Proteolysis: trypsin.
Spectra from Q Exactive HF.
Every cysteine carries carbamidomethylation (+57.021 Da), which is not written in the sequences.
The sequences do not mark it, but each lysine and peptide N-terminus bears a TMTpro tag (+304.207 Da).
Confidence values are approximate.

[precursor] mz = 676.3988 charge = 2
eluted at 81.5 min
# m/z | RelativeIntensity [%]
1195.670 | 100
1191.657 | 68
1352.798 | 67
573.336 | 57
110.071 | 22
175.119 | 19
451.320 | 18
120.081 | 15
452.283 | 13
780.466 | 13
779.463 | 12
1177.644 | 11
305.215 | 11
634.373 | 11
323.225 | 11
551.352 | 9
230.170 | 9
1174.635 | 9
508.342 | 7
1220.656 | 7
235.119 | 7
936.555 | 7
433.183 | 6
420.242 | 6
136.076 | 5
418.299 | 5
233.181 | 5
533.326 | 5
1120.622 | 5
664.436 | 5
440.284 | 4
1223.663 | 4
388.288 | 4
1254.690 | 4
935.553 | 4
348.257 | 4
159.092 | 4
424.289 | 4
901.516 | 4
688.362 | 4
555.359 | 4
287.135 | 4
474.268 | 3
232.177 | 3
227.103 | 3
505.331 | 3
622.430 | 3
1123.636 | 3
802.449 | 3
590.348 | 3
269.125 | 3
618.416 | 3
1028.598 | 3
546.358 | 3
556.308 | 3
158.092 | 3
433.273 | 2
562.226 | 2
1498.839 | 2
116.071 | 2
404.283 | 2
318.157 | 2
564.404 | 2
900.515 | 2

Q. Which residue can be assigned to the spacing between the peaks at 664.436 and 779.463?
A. The observed gap, 115.027, agrees with the residue mass of aspartate (D), 115.027.

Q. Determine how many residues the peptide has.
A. The peptide has 9 residues.

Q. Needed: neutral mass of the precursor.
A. Subtract 1.00728 from the m/z and multiply the result by 2: 1350.783 Da.

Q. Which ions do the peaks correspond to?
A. 175.12 -> y1 +R | 474.27 -> y4 +GLE | 573.34 -> y5 +V | 688.36 -> y6 +D | 900.52 -> y8 +VI | 452.28 -> b1 +F | 551.35 -> b2 +V | 664.44 -> b3 +I | 779.46 -> b4 +D | 935.55 -> b6 +VG | 158.09 -> y1-NH3 | 287.14 -> y2-NH3 | 556.31 -> y5-NH3 | 424.29 -> a1 | 120.08 -> imm. F | 305.22 -> tag ion

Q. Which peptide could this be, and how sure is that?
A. FVIDVGLER - 0.99

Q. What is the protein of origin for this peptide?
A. Putative pre-mRNA-splicing factor ATP-dependent RNA helicase DHX32 (Dhx32, A6HX39), residues 362 to 370.

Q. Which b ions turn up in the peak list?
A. b1, b2, b3, b4 and b6.

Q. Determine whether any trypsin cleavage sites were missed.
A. No missed sites.